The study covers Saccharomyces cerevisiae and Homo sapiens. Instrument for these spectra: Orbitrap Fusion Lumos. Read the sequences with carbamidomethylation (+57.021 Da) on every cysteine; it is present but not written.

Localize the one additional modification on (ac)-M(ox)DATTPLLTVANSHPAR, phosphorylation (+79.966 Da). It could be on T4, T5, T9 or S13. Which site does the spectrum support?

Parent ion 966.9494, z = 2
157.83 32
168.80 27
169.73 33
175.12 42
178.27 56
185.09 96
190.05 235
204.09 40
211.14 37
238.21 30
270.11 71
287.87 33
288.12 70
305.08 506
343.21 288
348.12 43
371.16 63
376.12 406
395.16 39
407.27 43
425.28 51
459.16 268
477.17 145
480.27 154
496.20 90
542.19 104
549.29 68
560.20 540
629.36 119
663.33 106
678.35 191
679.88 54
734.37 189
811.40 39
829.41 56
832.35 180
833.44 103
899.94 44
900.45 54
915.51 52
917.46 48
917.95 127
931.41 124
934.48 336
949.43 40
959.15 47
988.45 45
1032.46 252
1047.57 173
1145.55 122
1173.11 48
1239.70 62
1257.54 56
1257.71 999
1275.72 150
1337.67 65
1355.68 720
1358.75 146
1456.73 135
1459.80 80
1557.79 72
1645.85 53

y7 at 832.35 and y8 at 931.41 will fit S13 but will not fit T9. Judged by y12^2 at 678.35, y7 at 832.35 and y9 at 1032.46, the fit is to S13 and not to T5. For y12^2 at 678.35, y7 at 832.35 and y9 at 1032.46, S13 gives a match and placement on T4 gives none. The site is S13, that is, (ac)-M(ox)DATTPLLTVANS(ph)HPAR.

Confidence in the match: very strong, 99%
Peak identities:
* 1257.71 = y12-98
* 1355.68 = y12
* 560.20 = b5-18
* 305.08 = b2
* 376.12 = b3
* 934.48 = y9-98
* 343.21 = y3
* 459.16 = b4-18
* 1032.46 = y9
* 190.05 = b1
* 678.35 = y12^2
* 734.37 = y7-98
* 832.35 = y7
* 1047.57 = y10-98
* 480.27 = y4
* 1358.75 = y13-98
* 477.17 = b4
* 1456.73 = y13
* 917.95 = precursor-98^2
* 931.41 = y8
* 1145.55 = y10
* 629.36 = y12-98^2
* 663.33 = y6-98
* 833.44 = y8-98
* 1459.80 = y14-98
* 1557.79 = y14
* 270.11 = int. DAT-18
* 288.12 = int. DAT
* 549.29 = y5-98
* 1337.67 = y12-18
* 679.88 = y13-98^2
* 425.28 = int. TPLL
* 348.12 = a3
* 175.12 = y1
* 211.14 = int. PL